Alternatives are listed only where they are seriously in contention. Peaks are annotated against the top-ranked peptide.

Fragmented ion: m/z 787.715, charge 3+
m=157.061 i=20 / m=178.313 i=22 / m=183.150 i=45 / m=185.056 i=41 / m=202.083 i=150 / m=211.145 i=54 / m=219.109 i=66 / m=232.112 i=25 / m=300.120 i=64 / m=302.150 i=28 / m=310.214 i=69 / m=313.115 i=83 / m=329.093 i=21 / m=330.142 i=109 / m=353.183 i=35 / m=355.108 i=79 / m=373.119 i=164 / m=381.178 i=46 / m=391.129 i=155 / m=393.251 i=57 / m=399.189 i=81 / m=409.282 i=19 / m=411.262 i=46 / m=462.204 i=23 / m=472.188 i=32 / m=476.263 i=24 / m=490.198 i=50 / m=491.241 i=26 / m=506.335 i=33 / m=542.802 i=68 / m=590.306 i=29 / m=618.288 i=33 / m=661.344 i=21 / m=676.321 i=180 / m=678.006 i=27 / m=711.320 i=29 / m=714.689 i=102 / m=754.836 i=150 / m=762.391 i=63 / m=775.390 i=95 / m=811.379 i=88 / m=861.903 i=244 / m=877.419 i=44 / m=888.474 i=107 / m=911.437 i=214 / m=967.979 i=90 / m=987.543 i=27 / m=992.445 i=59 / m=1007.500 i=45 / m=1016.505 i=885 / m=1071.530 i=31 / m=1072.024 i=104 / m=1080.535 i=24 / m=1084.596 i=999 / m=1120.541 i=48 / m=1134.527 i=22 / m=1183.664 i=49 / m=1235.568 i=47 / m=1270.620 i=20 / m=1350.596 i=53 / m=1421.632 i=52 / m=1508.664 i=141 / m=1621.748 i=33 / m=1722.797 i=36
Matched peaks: {"183.150": "internal PI-28", "185.056": "b(2)-17", "202.083": "b(2)", "211.145": "internal PI", "302.150": "a(3)", "310.214": "internal PIV", "313.115": "b(3)-17", "330.142": "b(3)", "411.262": "internal PIVT", "476.263": "y(4)", "590.306": "y(5)", "618.288": "y(11)^2", "661.344": "y(6)", "678.006": "y(19)^3", "711.320": "y(13)^2", "754.836": "y(14)^2", "762.391": "y(7)", "811.379": "y(15)^2", "861.903": "y(16)^2", "877.419": "y(8)", "911.437": "y(17)^2", "967.979": "y(18)^2", "992.445": "y(9)", "1007.500": "y(19)-18^2", "1016.505": "y(19)^2", "1071.530": "y(20)-18^2", "1072.024": "y(20)-17^2", "1080.535": "y(20)^2", "1120.541": "y(10)", "1235.568": "y(11)", "1350.596": "y(12)", "1421.632": "y(13)", "1508.664": "y(14)", "1621.748": "y(15)", "1722.797": "y(16)"}
Top hit: SNQPIVTISADDKDDTANGPRF, probability 99%
Molecular formula: C99H157N29O38
Calculated mass: 2360.1244 Da
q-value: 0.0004
Species: Homo sapiens
Order taken from the database: S1-N2, G19-F22

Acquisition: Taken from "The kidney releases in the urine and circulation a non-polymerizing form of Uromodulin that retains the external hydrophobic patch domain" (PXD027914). Source species: Homo sapiens. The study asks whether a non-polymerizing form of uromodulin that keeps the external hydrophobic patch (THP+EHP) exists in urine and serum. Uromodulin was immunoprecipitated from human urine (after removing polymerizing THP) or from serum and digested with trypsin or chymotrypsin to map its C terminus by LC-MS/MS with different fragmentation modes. Sample details: method: Orbitrap Fusion Lumos, chymotrypsin digest, EThcD. Peptides were generated by digestion with chymotrypsin. Method used for fragmentation: HCD.